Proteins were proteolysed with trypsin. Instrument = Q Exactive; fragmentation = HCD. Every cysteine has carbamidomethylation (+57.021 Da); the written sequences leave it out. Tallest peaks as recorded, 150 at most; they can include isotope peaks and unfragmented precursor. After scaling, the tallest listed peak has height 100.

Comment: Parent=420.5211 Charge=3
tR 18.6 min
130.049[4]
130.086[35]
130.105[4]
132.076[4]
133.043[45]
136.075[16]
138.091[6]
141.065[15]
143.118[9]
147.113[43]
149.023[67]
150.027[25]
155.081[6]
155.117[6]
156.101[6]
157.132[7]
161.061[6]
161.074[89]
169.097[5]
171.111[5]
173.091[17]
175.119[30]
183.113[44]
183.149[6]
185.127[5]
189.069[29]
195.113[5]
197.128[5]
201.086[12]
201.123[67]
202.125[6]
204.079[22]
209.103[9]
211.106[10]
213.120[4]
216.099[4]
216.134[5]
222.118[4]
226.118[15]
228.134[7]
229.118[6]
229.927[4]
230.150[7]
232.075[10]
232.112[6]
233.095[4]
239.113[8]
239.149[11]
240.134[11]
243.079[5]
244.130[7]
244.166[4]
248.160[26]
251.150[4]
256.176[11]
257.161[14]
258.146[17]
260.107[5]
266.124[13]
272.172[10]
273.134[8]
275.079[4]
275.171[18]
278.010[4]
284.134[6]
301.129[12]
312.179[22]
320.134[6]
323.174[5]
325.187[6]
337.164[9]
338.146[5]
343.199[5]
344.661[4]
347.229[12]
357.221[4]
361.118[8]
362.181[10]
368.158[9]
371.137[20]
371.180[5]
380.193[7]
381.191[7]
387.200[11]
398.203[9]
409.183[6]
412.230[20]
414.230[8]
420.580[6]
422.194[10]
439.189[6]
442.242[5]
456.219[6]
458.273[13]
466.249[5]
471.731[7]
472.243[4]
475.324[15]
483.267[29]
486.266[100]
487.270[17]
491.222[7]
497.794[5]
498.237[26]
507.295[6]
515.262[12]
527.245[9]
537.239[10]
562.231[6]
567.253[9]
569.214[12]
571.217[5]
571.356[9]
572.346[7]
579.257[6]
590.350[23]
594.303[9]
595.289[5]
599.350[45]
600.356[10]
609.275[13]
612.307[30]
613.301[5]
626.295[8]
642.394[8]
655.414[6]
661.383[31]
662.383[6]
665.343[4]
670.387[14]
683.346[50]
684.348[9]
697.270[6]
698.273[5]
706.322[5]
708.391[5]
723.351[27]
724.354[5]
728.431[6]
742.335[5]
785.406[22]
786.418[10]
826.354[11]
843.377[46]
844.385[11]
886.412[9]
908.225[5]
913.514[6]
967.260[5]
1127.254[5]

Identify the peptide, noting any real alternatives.
GMEVCAEAHQK (99%)

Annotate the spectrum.
161.074 a2, 683.346 y6, 843.377 y7, 133.043 C(cam) immonium, 147.113 y1, 130.086 y1-NH3, 612.307 y5, 189.069 b2, 483.267 y4, 412.230 y3, 275.171 y2, 258.146 y2-NH3, 257.161 y2-H2O, 826.354 y7-NH3, 844.385 y7 13C, 422.194 y7²⁺, 527.245 y9-H2O²⁺, 594.303 y5-H2O, 684.348 y6 13C, 337.164 int. AHQ, 361.118 int. CAE, 471.731 y8²⁺, 138.091 y2²⁺, 320.134 int. EAH-H2O, 409.183 int. AEAH, 595.289 y5-NH3, 338.146 int. EAH, 665.343 y6-H2O

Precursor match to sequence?
The deviation from the calculated m/z of 420.5218 is -1.6 ppm.

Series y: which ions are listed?
y1, y2, y3, y4, y5, y6, y7 and y8.